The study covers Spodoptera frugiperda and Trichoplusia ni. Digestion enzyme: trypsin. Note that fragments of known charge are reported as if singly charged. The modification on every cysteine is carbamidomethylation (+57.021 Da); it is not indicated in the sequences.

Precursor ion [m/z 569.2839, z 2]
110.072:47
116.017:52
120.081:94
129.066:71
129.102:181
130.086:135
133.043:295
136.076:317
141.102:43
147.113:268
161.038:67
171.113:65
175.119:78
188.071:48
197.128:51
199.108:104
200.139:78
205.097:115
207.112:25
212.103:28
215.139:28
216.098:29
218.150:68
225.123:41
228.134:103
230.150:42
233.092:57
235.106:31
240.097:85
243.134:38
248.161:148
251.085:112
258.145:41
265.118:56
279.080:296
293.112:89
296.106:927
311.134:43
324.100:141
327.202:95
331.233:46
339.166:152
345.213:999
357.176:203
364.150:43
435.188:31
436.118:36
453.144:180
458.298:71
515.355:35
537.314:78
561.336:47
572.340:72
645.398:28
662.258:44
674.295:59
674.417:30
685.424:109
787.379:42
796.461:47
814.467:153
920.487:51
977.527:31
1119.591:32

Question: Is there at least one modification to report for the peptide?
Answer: Negative.

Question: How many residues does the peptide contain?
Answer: It contains 9 residues.

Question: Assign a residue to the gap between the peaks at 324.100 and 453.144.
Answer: Gap of 129.044 observed, consistent with residue mass 129.043 for glutamate (E).

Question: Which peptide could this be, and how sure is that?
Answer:
1. CYEINIPTK, 99%

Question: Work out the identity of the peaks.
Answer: 345.213 is y3 | 296.106 is a2 | 136.076 is immonium Y | 133.043 is a1 | 147.113 is y1 | 357.176 is internal-EIN | 129.102 is y1-H2O | 453.144 is b3 | 814.467 is y7 | 339.166 is internal-EIN-H2O | 248.161 is y2 | 324.100 is b2 | 130.086 is y1-NH3 | 685.424 is y6 | 199.108 is internal-PT | 228.134 is internal-IN | 327.202 is y3-H2O | 293.112 is internal-YE | 200.139 is internal-IN-CO | 572.340 is y5 | 458.298 is y4 | 171.113 is internal-PT-CO | 265.118 is internal-YE-CO | 796.461 is y7-H2O | 662.258 is b5-H2O | 230.150 is y2-H2O | 225.123 is internal-EI-H2O | 243.134 is internal-EI | 977.527 is y8 | 215.139 is internal-EI-CO